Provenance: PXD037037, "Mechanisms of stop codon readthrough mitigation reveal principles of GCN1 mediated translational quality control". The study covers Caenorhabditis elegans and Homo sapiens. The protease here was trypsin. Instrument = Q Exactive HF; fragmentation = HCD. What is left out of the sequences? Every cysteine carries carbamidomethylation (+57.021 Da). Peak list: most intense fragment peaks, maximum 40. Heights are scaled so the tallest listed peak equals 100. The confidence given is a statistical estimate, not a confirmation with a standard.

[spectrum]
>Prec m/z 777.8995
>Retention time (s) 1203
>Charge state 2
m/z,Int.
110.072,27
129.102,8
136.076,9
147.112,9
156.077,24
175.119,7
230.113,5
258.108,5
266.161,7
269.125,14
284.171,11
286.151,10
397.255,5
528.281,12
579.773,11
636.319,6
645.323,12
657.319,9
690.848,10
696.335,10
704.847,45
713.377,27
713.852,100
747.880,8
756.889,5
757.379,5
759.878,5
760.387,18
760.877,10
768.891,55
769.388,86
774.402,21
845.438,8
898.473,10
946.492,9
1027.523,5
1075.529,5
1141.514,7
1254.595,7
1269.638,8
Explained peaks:
- y1 +K, 147.112
- y2 +H, 284.171
- y3 +L, 397.255
- y7, 898.473
- y8 +E, 1027.523
- y10 +IE, 1269.638
- y11²⁺ +R, 713.377
- b2 +ER, 286.151
- b4 +IE, 528.281
- b5 +E, 657.319
- b9²⁺, 579.773
- b10²⁺ +L, 636.319
- b11²⁺ +H, 704.847
- y1-H2O, 129.102
- y2-H2O, 266.161
- b2-NH3, 269.125
- b9-NH3, 1141.514
- b10-NH3, 1254.595
- b11-NH3²⁺, 696.335
- precursor-H2O²⁺, 768.891
- precursor-NH3²⁺, 769.388
- imm H, 110.072
Peptide call: ERIEESREELHK, near certain
Modified residues: none | Mass error: +3.0 ppm | Intensity explained: 59% | Bonds covered: 7 of 11 | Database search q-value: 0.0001 | From protein: ADP-ribosylation factor (arf-5, G5EFK4) | Stretches of unproven order: I3-E4, S6-E9